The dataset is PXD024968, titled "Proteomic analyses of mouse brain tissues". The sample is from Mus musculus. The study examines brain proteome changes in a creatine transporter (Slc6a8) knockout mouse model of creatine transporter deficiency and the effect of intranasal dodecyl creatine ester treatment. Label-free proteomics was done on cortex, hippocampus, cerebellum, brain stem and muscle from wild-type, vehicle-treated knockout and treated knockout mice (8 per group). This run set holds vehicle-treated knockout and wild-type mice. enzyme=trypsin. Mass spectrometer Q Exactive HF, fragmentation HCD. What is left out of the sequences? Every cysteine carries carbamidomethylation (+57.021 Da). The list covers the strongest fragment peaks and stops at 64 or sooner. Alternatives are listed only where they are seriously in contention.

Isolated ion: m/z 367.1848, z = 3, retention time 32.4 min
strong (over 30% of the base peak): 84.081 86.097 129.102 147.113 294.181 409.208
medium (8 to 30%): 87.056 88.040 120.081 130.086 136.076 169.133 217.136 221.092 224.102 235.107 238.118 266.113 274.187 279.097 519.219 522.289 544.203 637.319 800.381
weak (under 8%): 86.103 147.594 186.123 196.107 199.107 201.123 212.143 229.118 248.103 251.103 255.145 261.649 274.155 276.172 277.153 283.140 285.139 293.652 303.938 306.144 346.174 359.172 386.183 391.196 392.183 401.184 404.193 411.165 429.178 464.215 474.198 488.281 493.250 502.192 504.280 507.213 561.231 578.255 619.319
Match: NGKYDLDFK [0.99]
Elemental formula: C50H74N12O16
Error: -1.8 ppm
Share of listed intensity explained: 71%
Bonds covered: 7 of 8
From protein: Beta-enolase (Eno3, P21550)
Species: Mus musculus
Labelled peaks: [(86.097, "Imm-L/I"), (294.181, "y2"), (129.102, "y1-18"), (409.208, "y3"), (147.113, "y1"), (84.081, "Imm-K-17"), (120.081, "Imm-F"), (136.076, "Imm-Y"), (88.040, "Imm-D"), (279.097, "internal YD"), (130.086, "y1-17"), (87.056, "a1"), (800.381, "y6"), (522.289, "y4"), (637.319, "y5"), (391.196, "y3-18"), (276.172, "y2-18"), (186.123, "internal GK"), (392.183, "y3-17"), (283.140, "b3-17"), (504.280, "y4-18"), (229.118, "internal DL"), (346.174, "b6^2+"), (561.231, "b5-17"), (578.255, "b5"), (261.649, "y4^2+"), (493.250, "y8^2+"), (464.215, "internal GKYD"), (201.123, "internal DL-28"), (277.153, "y2-17"), (251.103, "internal YD-28"), (147.594, "y2^2+")]